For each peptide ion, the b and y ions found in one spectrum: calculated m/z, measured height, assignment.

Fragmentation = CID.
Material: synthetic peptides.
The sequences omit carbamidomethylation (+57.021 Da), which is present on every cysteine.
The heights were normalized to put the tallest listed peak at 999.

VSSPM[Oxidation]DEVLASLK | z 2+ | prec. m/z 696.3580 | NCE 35
(260.197,20) y2
(347.229,70) y3
(418.266,60) y4
(511.265,20) y9(2+)
(531.350,70) y5
(559.792,999) y10(2+)
(603.308,799) y11(2+)
(630.419,40) y6
(633.255,20) b6
(646.824,40) y12(2+)
(759.461,40) y7
(762.297,10) b7
(861.366,30) b8
(874.488,60) y8
(974.450,30) b9
(1021.523,20) y9
(1045.487,40) b10
(1118.576,120) y10
(1132.519,20) b11
(1205.608,60) y11
(1245.603,10) b12
(1292.640,10) y12

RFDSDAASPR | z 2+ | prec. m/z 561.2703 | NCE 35
(175.119,20) y1
(272.172,50) y2
(304.177,40) b2
(308.656,30) y6(2+)
(346.654,40) b6(2+)
(359.204,20) y3
(419.204,450) b3
(425.688,20) b8(2+)
(430.241,40) y4
(474.215,70) b9(2+)
(483.220,360) y9(2+)
(501.278,999) y5
(506.236,80) b4
(616.305,20) y6
(621.263,859) b5
(692.300,40) b6
(703.337,480) y7
(763.337,160) b7
(818.364,80) y8
(850.369,200) b8
(947.422,40) b9
(965.432,160) y9

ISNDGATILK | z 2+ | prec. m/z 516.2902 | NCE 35
(147.113,10) y1
(201.123,250) b2
(260.197,120) y2
(315.166,30) b3
(373.281,60) y3
(416.232,140) y8(2+)
(430.193,220) b4
(459.748,80) y9(2+)
(474.329,150) y4
(487.215,20) b5
(545.366,70) y5
(558.252,30) b6
(602.387,380) y6
(659.299,10) b7
(717.414,240) y7
(772.384,40) b8
(831.457,999) y8
(885.468,70) b9
(918.489,490) y9

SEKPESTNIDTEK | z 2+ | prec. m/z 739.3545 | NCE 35
(345.177,20) b3
(377.203,60) y3
(442.230,10) b4
(492.230,50) y4
(567.270,50) y10(2+)
(571.272,40) b5
(601.780,20) b11(2+)
(605.314,10) y5
(631.317,290) y11(2+)
(658.304,30) b6
(719.357,30) y6
(759.352,10) b7
(820.405,40) y7
(907.437,80) y8
(986.479,40) b9
(1036.479,40) y9
(1101.506,80) b10
(1133.532,999) y10
(1261.627,10) y11
(1331.596,30) b12

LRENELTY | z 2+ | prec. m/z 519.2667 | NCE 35
(182.081,404) y1
(270.192,24) b2
(283.129,488) y2
(378.206,36) b6(2+)
(396.213,59) y3
(428.730,547) b7(2+)
(513.278,12) b4
(642.321,107) b5
(755.405,701) b6
(768.341,24) y6
(856.452,999) b7

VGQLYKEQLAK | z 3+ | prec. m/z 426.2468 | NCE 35
(157.097,20) b2
(285.156,30) b3
(331.234,10) y3
(358.719,20) y6(2+)
(398.240,20) b4
(440.250,140) y7(2+)
(496.792,160) y8(2+)
(560.822,140) y9(2+)
(561.303,150) b5
(588.335,20) y5
(589.332,999) y10(2+)

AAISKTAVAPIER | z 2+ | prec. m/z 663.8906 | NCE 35
(256.166,30) b3
(304.162,10) y2
(343.198,100) b4
(407.245,20) b9(2+)
(417.246,50) y3
(428.748,20) y8(2+)
(471.293,120) b5
(492.795,110) y9(2+)
(512.313,30) b11(2+)
(514.298,340) y4
(536.311,220) y10(2+)
(572.340,160) b6
(576.835,40) b12(2+)
(585.336,579) y5
(592.854,150) y11(2+)
(628.372,120) y12(2+)
(643.377,140) b7
(684.404,340) y6
(742.446,230) b8
(755.441,420) y7
(813.483,170) b9
(856.489,999) y8
(910.536,10) b10
(984.584,110) y9
(1023.620,20) b11
(1071.616,120) y10
(1152.662,30) b12

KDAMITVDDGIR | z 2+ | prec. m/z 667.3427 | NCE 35
(244.129,119) b2
(288.203,45) y2
(315.166,60) b3
(330.673,15) b6(2+)
(345.224,432) y3
(380.207,30) b7(2+)
(437.721,418) b8(2+)
(444.743,30) y8(2+)
(446.207,60) b4
(460.251,432) y4
(495.234,358) b9(2+)
(510.263,30) y9(2+)
(523.745,15) b10(2+)
(545.782,45) y10(2+)
(559.291,343) b5
(575.278,239) y5
(580.287,89) b11(2+)
(603.295,119) y11(2+)
(660.339,119) b6
(674.347,119) y6
(759.407,149) b7
(775.394,999) y7
(874.434,373) b8
(888.479,537) y8
(989.461,343) b9
(1019.519,179) y9
(1046.482,45) b10
(1090.556,298) y10
(1159.566,119) b11
(1205.583,537) y11

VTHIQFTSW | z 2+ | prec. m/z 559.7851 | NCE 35
(201.123,40) b2
(205.097,599) y1
(226.137,10) b4(2+)
(290.166,30) b5(2+)
(292.129,789) y2
(338.182,70) b3
(393.177,190) y3
(414.224,30) b7(2+)
(451.266,110) b4
(457.740,170) b8(2+)
(459.727,40) y7(2+)
(510.251,20) y8(2+)
(540.245,270) y4
(579.325,330) b5
(668.304,130) y5
(726.393,360) b6
(781.388,30) y6
(827.441,679) b7
(914.473,999) b8

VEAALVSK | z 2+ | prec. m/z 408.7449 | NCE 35
(229.118,470) b2
(234.145,20) y2
(300.155,50) b3
(333.213,30) y3
(371.193,20) b4
(446.297,40) y4
(484.277,20) b5
(517.334,90) y5
(583.345,10) b6
(588.372,999) y6
(717.414,110) y7

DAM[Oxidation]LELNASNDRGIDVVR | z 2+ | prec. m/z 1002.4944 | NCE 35
(373.256,500) y3
(658.388,125) y6
(714.881,375) y13(2+)
(814.489,500) y7
(944.981,999) y17(2+)
(1631.733,375) b15

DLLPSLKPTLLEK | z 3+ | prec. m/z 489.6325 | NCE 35
(229.118,180) b2
(342.202,80) b3
(350.716,20) y6(2+)
(471.305,110) y8(2+)
(483.287,50) b9(2+)
(514.821,30) y9(2+)
(563.348,639) y10(2+)
(596.371,40) b11(2+)
(603.371,20) y5
(619.890,999) y11(2+)
(639.371,10) b6
(676.432,20) y12(2+)
(700.424,30) y6